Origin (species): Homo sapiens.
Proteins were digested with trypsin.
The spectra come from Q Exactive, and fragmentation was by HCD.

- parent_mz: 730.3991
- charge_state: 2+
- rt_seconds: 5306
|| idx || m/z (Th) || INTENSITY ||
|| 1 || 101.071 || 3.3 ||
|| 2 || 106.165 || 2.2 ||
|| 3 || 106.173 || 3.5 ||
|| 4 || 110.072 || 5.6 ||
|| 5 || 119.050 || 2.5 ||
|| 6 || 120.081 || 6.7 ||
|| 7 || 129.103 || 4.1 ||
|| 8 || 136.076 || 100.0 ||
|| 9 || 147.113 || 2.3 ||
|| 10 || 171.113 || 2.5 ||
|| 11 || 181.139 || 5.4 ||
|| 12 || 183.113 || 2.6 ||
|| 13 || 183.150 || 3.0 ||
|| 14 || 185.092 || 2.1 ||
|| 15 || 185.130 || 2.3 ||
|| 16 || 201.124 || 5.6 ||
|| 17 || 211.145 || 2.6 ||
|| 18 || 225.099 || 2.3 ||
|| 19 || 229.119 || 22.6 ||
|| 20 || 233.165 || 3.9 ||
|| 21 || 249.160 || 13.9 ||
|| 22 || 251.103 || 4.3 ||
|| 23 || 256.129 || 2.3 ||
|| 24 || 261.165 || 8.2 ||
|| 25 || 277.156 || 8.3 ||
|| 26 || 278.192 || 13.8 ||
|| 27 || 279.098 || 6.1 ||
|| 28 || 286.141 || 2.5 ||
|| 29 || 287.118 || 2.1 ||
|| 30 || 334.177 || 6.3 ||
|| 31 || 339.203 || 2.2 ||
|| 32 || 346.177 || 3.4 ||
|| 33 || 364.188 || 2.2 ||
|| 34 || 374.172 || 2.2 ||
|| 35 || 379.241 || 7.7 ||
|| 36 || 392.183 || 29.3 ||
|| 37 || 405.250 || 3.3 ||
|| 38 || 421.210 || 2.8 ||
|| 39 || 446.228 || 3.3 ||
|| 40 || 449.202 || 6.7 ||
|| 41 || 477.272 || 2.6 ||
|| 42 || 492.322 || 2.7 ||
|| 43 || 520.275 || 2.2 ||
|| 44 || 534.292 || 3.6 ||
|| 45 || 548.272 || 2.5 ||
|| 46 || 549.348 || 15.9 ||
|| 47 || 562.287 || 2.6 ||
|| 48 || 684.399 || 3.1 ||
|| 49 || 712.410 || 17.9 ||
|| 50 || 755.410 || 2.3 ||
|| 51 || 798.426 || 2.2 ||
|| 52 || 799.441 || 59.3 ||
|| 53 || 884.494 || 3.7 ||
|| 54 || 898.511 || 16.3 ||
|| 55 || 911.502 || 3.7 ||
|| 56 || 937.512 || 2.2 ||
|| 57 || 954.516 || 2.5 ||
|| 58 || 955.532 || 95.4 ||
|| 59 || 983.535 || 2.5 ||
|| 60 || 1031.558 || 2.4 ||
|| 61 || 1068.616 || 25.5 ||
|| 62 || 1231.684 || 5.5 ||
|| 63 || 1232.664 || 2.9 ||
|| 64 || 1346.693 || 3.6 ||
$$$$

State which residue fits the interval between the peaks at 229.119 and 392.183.
Delta = 163.064; match: tyrosine (Y) (residue mass 163.063).

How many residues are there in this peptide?
13 residues in total.

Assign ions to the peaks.
181.139 (y1 +R(+6.02)); 278.192 (y2 +P); 379.241 (y3 +T); 492.322 (y4 +L); 549.348 (y5 +G); 712.410 (y6 +Y); 799.441 (y7 +S); 898.511 (y8 +V); 955.532 (y9 +G); 1068.616 (y10 +L); 1231.684 (y11 +Y); 229.119 (b2 +LD); 392.183 (b3 +Y); 562.287 (b5 +LG); 261.165 (y2-NH3); 374.172 (b3-H2O); 201.124 (a2); 364.188 (a3); 534.292 (a5); 171.113 (internal LG); 249.160 (internal YL-CO); 251.103 (internal SY); 277.156 (internal YL); 279.098 (internal DY); 334.177 (internal YLG); 421.210 (internal SYGL); 449.202 (internal DYLG); 136.076 (immonium Y)

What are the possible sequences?
LDYLGVSYGLTPR(+6.02) [99%]

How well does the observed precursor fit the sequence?
Calc. m/z 730.3980, error +1.5 ppm.

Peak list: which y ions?
y1, y2, y3, y4, y5, y6, y7, y8, y9, y10 and y11.